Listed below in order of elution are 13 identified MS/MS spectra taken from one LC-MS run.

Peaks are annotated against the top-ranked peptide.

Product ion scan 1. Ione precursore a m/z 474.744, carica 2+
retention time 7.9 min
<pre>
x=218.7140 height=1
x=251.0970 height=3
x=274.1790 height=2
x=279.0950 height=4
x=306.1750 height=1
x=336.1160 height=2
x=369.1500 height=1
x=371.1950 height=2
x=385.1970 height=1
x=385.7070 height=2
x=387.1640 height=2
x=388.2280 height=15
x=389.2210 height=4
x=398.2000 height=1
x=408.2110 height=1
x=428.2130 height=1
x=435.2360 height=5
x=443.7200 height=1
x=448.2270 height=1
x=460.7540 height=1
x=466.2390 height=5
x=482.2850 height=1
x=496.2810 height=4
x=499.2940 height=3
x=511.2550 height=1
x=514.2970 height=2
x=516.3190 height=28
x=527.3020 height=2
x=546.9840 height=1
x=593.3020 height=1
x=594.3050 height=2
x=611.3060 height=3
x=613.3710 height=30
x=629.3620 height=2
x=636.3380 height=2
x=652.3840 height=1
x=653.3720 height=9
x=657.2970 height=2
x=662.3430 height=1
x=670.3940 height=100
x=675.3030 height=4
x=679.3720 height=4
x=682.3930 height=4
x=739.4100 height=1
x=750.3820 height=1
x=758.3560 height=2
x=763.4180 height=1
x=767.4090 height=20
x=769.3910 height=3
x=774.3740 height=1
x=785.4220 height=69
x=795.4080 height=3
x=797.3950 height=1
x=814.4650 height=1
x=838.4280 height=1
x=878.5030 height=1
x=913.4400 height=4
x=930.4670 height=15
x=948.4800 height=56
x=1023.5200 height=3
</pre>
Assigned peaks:
y(2) 274.18
y(3) 388.23
y(4) 516.32
y(5) 613.37
y(6) 670.39
y(7) 785.42
b(2) 279.10
b(3) 336.12
b(6) 675.30
b(7) 774.37
y(3)-NH3 371.20
y(4)-NH3 499.29
y(6)-NH3 653.37
y(7)-H2O 767.41
b(6)-H2O 657.30
a(2) 251.10
parent-NH3 2+ 466.24
parent 948.48
int(DGPK) 398.20
Proposed peptide: YDGPKNVR
Confidence in the match: near certain, 99%
Lower-ranked matches: n/a

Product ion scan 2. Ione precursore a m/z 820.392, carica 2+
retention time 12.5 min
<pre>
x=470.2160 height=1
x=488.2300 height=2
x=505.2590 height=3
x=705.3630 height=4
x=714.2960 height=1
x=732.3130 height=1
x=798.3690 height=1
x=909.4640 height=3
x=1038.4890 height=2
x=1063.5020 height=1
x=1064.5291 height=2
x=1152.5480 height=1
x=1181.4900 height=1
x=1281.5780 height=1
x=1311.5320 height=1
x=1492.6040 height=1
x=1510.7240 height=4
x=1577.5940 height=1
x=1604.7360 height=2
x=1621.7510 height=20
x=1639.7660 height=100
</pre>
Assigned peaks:
y(5) 505.26
y(7) 705.36
y(9) 909.46
y(10) 1038.49
y(11) 1152.55
y(12) 1281.58
y(14) 1510.72
b(4) 488.23
b(4)-H2O 470.22
b(6)-NH3 714.30
parent 1639.77
Proposed peptide: ETKENEGFTVTAEGK
Confidence in the match: very likely, 90%
Lower-ranked matches: n/a

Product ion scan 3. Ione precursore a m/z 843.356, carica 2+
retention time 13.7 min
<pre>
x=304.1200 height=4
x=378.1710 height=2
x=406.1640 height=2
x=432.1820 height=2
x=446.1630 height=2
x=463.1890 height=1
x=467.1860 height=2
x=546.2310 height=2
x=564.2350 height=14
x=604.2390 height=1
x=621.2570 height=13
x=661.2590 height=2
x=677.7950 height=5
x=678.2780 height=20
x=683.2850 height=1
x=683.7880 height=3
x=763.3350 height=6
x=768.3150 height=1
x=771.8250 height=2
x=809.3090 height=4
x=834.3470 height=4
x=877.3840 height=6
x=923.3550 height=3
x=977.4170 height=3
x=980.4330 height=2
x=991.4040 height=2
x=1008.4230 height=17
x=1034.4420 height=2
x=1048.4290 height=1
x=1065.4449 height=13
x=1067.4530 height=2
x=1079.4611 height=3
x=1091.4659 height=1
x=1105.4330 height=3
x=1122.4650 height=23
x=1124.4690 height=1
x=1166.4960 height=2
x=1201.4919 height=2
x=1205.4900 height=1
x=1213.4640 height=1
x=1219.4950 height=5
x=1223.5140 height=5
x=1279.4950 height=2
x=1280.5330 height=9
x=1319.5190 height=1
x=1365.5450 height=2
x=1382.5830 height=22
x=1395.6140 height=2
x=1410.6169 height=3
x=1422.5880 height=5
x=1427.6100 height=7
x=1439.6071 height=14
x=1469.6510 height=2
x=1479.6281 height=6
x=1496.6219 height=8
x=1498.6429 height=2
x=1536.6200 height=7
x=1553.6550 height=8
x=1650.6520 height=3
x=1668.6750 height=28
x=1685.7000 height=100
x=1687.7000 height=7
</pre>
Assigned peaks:
y(4) 304.12
y(5) 467.19
y(6) 564.24
y(7) 621.26
y(8) 678.28
y(9) 809.31
y(10) 923.36
y(11) 1079.46
y(12) 1166.50
y(13) 1223.51
y(14) 1280.53
y(15) 1427.61
b(4) 406.16
b(5) 463.19
b(8) 763.34
b(9) 877.38
b(10) 1008.42
b(11) 1065.44
b(12) 1122.47
b(13) 1219.50
b(14) 1382.58
b(15) 1439.61
b(16) 1496.62
b(17) 1553.66
y(7)-NH3 604.24
y(8)-NH3 661.26
y(13)-H2O 1205.49
b(5)-NH3 446.16
b(10)-NH3 991.40
b(11)-NH3 1048.43
b(12)-NH3 1105.43
b(13)-H2O 1201.49
b(14)-NH3 1365.55
b(14)-NH3 2+ 683.29
b(15)-NH3 1422.59
b(17)-NH3 1536.62
b(17)-H2O 2+ 768.32
a(4) 378.17
a(10) 980.43
parent-H2O 2+ 834.35
parent 1685.70
int(PYGGG) 432.18
Proposed peptide: SGNFGGSRNMGGPYGGGN
Confidence in the match: near certain, 99%
Lower-ranked matches: n/a

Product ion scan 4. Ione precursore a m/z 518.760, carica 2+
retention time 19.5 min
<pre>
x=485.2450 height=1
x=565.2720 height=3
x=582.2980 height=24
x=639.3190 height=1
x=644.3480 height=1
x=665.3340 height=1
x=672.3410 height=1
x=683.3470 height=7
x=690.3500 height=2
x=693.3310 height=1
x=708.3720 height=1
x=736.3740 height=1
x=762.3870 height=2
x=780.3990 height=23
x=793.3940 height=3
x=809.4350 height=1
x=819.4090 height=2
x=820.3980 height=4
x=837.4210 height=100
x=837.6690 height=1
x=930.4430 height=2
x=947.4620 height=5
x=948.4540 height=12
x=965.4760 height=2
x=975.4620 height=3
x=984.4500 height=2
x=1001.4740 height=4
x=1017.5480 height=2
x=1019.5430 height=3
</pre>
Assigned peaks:
y(3) 485.25
y(4) 582.30
y(5) 683.35
y(6) 780.40
y(7) 837.42
y(8) 965.48
b(7) 708.37
y(4)-NH3 565.27
y(5)-H2O 665.33
y(6)-H2O 762.39
y(7)-H2O 819.41
y(7)-NH3 820.40
y(8)-H2O 947.46
y(8)-NH3 948.45
Proposed peptide: AQGPTPRYF
Confidence in the match: near certain, 99%
Lower-ranked matches: n/a

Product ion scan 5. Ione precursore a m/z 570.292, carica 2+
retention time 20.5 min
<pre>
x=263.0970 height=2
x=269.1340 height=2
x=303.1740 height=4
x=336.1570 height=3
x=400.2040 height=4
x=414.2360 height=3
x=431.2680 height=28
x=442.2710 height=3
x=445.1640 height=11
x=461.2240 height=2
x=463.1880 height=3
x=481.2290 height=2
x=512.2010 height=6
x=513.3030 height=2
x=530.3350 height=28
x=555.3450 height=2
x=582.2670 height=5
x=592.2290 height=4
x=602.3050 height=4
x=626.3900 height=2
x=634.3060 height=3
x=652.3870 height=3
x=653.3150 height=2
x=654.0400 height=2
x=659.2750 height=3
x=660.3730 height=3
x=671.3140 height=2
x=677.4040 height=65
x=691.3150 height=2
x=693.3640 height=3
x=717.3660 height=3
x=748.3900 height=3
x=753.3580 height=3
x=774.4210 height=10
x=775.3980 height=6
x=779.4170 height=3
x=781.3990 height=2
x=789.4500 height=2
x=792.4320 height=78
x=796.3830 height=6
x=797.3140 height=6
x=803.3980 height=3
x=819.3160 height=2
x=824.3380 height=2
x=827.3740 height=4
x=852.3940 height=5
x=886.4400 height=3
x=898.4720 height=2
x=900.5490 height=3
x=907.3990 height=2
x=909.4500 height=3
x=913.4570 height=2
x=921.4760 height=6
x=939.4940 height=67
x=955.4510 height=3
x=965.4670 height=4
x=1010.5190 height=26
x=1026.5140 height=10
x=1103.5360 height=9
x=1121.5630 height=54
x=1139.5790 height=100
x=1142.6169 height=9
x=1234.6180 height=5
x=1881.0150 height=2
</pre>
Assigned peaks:
y(2) 303.17
y(3) 431.27
y(4) 530.34
y(5) 677.40
y(6) 792.43
y(7) 939.49
y(8) 1010.52
b(8) 965.47
y(3)-NH3 414.24
y(4)-NH3 513.30
y(5)-NH3 660.37
y(6)-H2O 774.42
y(6)-NH3 775.40
y(7)-H2O 921.48
b(4)-H2O 445.16
b(5)-H2O 592.23
parent 1139.58
int(FD) 263.10
Proposed peptide: EAFDFVKQR
Confidence in the match: near certain, 99%
Lower-ranked matches: n/a

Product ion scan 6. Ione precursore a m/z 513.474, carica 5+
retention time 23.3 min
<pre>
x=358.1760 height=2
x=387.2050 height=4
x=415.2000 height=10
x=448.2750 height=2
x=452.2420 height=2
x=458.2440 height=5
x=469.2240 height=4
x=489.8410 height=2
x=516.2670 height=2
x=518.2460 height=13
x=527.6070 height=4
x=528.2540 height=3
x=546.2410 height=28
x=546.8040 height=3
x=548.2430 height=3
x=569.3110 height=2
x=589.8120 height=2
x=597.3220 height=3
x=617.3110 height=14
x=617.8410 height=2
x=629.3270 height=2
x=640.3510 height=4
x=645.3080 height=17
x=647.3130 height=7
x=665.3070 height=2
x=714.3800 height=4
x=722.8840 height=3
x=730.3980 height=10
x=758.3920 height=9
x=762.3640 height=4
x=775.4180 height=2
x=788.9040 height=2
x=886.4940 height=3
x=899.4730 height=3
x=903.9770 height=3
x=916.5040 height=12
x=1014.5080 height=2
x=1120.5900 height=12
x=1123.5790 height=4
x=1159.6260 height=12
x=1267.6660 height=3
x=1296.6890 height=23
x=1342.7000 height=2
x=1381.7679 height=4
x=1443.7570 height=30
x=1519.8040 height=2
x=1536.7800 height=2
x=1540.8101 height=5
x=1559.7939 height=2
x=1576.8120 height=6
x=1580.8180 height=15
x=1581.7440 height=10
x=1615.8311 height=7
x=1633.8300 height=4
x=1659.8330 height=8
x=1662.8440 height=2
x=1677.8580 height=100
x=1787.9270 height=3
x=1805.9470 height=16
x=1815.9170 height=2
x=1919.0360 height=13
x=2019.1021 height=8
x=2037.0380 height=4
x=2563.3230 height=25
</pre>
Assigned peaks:
y(7) 916.50
y(8) 2+ 516.27
y(9) 1159.63
y(9) 3+ 387.21
y(10) 1296.69
y(11) 1443.76
y(12) 1580.82
y(12) 3+ 527.61
y(13) 1677.86
y(14) 1805.95
y(15) 1919.04
y(15) 3+ 640.35
b(3) 358.18
b(4) 415.20
b(5) 546.24
b(6) 645.31
b(7) 758.39
b(8) 886.49
b(10) 1120.59
b(11) 1267.67
y(7)-NH3 899.47
y(8)-NH3 1014.51
y(13)-H2O 1659.83
y(14)-H2O 1787.93
b(15)-H2O 1815.92
a(5) 518.25
a(6) 617.31
a(7) 730.40
parent 2563.32
int(FHKD) 528.25
int(PHFHKD) 762.36
Proposed peptide: SRNGMVLKPHFHKDWQRRVAT
Confidence in the match: near certain, 99%
Lower-ranked matches: n/a

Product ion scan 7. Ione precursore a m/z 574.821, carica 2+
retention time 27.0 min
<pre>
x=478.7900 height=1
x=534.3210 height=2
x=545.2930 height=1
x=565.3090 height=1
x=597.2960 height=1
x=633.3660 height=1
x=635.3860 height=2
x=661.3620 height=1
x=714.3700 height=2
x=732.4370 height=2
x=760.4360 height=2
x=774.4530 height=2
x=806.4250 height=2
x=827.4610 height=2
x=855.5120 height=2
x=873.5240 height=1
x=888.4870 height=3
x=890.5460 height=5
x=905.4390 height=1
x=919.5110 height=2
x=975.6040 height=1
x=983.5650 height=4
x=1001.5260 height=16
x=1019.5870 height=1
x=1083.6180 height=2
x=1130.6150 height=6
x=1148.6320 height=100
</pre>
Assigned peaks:
y(4) 534.32
y(5) 635.39
y(7) 890.55
y(8) 1019.59
b(6) 714.37
b(7) 827.46
b(8) 983.57
y(6)-NH3 774.45
y(7)-NH3 873.52
b(5)-H2O 597.30
parent 1148.63
Proposed peptide: EEVRTVIRF
Confidence in the match: very likely, 90%
Lower-ranked matches: n/a

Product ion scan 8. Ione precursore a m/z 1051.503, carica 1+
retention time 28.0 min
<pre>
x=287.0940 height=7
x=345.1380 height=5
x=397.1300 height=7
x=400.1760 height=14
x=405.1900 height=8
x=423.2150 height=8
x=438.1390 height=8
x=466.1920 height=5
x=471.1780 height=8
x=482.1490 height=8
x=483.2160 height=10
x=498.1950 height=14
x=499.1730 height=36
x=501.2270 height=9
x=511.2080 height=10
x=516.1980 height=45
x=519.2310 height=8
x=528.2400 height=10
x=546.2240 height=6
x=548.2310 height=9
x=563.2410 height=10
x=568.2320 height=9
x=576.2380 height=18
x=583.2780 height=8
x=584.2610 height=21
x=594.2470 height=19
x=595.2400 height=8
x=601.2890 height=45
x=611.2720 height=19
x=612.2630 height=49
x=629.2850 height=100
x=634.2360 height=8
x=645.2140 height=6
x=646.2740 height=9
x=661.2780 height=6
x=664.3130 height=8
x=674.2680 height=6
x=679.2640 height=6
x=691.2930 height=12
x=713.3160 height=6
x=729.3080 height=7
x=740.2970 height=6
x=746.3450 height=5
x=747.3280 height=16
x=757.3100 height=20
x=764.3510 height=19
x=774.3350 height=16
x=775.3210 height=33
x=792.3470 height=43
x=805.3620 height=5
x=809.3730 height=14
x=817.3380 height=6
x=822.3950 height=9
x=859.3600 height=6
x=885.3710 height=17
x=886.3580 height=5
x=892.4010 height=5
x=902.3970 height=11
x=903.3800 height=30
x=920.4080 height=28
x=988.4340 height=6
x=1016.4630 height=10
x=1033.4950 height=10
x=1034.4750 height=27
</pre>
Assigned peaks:
y(7) 822.40
b(3) 345.14
b(5) 516.20
b(6) 629.29
b(7) 792.35
b(8) 920.41
y(7)-NH3 805.36
b(5)-H2O 498.20
b(5)-NH3 499.17
b(6)-H2O 611.27
b(6)-NH3 612.26
b(7)-H2O 774.34
b(7)-NH3 775.32
b(8)-H2O 902.40
b(8)-NH3 903.38
a(6) 601.29
a(7) 764.35
a(8) 892.40
parent-H2O 1033.50
parent-NH3 1034.48
int(DGN) 287.09
int(DGNI) 400.18
Proposed peptide: TQDGNIYQL
Confidence in the match: near certain, 98%
Lower-ranked matches: n/a

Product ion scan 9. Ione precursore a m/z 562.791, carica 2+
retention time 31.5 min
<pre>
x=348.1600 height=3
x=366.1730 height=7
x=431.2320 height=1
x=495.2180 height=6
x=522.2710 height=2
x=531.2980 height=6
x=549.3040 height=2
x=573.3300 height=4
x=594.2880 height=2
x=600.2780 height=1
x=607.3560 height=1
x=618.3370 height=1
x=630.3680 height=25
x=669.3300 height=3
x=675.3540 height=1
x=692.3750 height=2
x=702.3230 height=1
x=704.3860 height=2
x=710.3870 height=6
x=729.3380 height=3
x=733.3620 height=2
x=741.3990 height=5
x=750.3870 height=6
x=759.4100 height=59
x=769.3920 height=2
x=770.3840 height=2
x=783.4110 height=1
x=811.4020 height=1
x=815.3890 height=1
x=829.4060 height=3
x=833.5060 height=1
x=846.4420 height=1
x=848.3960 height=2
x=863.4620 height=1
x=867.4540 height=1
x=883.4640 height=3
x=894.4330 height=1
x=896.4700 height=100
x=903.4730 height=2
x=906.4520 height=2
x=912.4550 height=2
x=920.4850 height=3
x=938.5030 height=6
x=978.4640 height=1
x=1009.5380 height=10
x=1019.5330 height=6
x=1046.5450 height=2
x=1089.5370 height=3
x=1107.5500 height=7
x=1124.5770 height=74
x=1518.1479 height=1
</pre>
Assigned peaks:
y(4) 531.30
y(5) 630.37
y(6) 759.41
y(7) 896.47
y(8) 1009.54
b(3) 366.17
b(4) 495.22
b(5) 594.29
b(6) 750.39
b(7) 863.46
b(8) 920.49
y(6)-H2O 741.40
b(3)-H2O 348.16
b(6)-NH3 733.36
b(7)-NH3 846.44
b(8)-NH3 903.47
parent 1124.58
int(HEVR) 522.27
Proposed peptide: DIHEVRIGW
Confidence in the match: near certain, 99%
Lower-ranked matches: n/a

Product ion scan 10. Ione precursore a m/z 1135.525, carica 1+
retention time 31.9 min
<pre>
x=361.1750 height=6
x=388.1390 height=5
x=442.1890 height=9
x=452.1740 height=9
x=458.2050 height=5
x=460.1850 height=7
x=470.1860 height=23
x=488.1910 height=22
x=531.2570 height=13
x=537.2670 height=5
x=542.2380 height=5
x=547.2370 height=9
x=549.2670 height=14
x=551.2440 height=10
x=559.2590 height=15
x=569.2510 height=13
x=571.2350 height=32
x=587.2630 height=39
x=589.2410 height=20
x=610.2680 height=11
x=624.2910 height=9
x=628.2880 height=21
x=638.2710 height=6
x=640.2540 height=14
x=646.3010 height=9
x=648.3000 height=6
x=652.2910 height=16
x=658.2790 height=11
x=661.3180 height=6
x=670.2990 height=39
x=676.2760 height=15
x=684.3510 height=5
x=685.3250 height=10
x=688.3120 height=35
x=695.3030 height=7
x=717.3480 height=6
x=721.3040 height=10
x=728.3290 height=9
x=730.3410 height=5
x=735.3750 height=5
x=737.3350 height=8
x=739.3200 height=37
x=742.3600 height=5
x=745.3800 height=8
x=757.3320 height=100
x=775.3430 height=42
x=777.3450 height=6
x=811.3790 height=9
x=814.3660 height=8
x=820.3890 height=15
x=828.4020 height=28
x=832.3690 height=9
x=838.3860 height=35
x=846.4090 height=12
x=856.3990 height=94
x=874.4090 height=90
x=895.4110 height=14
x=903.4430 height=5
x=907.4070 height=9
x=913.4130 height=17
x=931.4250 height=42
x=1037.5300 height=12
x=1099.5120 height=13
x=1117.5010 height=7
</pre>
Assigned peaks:
y(3) 361.18
y(5) 549.27
y(7) 735.38
y(9) 907.41
b(5) 488.19
b(6) 587.26
b(7) 688.31
b(8) 775.34
b(9) 874.41
b(10) 931.43
y(5)-H2O 531.26
y(7)-H2O 717.35
y(8)-H2O 832.37
b(5)-H2O 470.19
b(6)-H2O 569.25
b(7)-H2O 670.30
b(8)-H2O 757.33
b(9)-H2O 856.40
b(10)-H2O 913.41
a(9) 846.41
a(10) 903.44
parent-H2O 1117.50
Proposed peptide: VEGDSVTSVGW
Confidence in the match: near certain, 99%
Lower-ranked matches: n/a

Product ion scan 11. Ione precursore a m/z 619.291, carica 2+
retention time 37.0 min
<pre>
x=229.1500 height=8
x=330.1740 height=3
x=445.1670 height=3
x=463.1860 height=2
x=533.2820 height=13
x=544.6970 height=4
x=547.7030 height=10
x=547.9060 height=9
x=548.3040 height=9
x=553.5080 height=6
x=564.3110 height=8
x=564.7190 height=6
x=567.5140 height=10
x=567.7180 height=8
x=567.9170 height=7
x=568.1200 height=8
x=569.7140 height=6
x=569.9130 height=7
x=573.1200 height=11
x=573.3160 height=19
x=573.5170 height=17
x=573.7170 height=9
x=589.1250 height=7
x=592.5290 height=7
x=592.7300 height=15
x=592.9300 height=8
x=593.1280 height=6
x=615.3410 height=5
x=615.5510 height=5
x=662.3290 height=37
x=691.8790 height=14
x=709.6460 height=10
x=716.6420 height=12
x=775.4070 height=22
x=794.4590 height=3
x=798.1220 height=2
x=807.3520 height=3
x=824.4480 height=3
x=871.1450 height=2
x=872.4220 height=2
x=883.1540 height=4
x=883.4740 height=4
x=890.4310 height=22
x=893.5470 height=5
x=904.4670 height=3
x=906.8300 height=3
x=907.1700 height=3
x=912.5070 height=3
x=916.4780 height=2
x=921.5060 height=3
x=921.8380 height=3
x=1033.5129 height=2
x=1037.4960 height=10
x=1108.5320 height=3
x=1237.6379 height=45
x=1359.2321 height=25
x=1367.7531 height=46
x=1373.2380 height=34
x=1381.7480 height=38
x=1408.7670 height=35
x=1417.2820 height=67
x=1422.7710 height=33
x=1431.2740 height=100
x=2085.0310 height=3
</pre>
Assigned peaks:
y(4) 533.28
y(5) 662.33
y(6) 775.41
y(7) 890.43
y(8) 1037.50
y(9) 1108.53
b(4) 463.19
b(9) 1033.51
y(7)-H2O 872.42
b(4)-H2O 445.17
Proposed peptide: EAFDLEARTW
Confidence in the match: very likely, 90%
Lower-ranked matches: n/a

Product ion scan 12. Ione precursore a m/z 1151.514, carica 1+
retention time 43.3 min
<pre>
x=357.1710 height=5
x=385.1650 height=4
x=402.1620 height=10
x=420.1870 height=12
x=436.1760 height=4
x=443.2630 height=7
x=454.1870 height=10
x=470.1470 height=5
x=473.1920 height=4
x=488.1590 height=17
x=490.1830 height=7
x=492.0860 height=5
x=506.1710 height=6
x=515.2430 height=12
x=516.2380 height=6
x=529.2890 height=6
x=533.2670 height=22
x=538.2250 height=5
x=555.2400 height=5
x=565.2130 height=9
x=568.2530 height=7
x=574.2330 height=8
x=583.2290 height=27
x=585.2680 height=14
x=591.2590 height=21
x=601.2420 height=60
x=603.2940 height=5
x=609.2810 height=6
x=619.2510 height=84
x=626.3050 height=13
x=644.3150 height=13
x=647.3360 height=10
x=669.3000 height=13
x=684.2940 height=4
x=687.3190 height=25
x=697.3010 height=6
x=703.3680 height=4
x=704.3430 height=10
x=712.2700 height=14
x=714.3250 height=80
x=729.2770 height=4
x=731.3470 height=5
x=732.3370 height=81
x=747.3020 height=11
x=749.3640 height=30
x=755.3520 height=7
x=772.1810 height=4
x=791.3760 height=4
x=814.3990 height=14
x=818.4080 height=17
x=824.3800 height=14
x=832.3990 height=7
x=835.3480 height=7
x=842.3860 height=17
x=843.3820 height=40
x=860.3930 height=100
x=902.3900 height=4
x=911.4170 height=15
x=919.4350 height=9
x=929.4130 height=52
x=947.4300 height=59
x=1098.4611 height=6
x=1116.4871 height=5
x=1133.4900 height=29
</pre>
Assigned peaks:
y(3) 420.19
y(4) 533.27
b(5) 506.17
b(6) 619.25
b(7) 732.34
b(8) 860.39
b(9) 947.43
b(5)-H2O 488.16
b(6)-H2O 601.24
b(7)-H2O 714.33
b(8)-H2O 842.39
b(8)-NH3 843.38
b(9)-H2O 929.41
a(6) 591.26
a(7) 704.34
a(8) 832.40
a(9) 919.44
parent-H2O 1133.49
Proposed peptide: ESSDSLLQSW
Confidence in the match: near certain, 99%
Lower-ranked matches: n/a

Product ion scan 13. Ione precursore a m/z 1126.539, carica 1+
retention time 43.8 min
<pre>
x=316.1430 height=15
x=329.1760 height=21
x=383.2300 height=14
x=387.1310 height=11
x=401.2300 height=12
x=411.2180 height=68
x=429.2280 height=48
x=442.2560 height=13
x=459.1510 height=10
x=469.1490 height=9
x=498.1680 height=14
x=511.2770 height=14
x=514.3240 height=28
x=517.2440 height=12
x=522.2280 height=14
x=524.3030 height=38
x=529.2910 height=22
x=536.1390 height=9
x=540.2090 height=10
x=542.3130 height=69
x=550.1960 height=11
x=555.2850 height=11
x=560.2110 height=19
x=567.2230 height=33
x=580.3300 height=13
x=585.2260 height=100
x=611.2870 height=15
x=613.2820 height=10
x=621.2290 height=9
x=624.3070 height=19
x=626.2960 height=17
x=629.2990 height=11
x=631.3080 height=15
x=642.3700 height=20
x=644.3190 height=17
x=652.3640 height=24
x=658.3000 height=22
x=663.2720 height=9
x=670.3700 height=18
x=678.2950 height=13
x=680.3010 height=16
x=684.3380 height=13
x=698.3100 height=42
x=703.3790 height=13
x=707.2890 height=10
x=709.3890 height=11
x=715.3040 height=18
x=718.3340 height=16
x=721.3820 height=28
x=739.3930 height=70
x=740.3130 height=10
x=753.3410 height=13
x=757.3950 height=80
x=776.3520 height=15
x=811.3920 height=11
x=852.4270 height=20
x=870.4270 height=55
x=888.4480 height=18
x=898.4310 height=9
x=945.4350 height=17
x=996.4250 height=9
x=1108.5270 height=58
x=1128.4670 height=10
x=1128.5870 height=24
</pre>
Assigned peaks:
y(5) 585.23
y(6) 698.31
y(7) 811.39
y(8) 898.43
b(3) 316.14
b(4) 429.23
b(5) 542.31
b(6) 670.37
b(7) 757.40
b(8) 888.45
y(5)-H2O 567.22
y(6)-H2O 680.30
b(5)-H2O 524.30
b(6)-H2O 652.36
b(7)-H2O 739.39
b(8)-H2O 870.43
a(4) 401.23
a(5) 514.32
a(6) 642.37
parent-H2O 1108.53
int(IQS) 329.18
int(SIIQ) 442.26
Proposed peptide: EVSIIQSMGY
Confidence in the match: near certain, 99%
Lower-ranked matches: n/a

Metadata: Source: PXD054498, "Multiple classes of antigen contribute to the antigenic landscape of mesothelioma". The material is from Homo sapiens. The sample: material: pleural effusion cells; clinical group: epithelioid malignant pleural mesothelioma; extract: HLA class I peptides (W6/32 immunoprecipitation). No protease was used to prepare these peptides. MS used: Bruker Daltonics timsTOF series.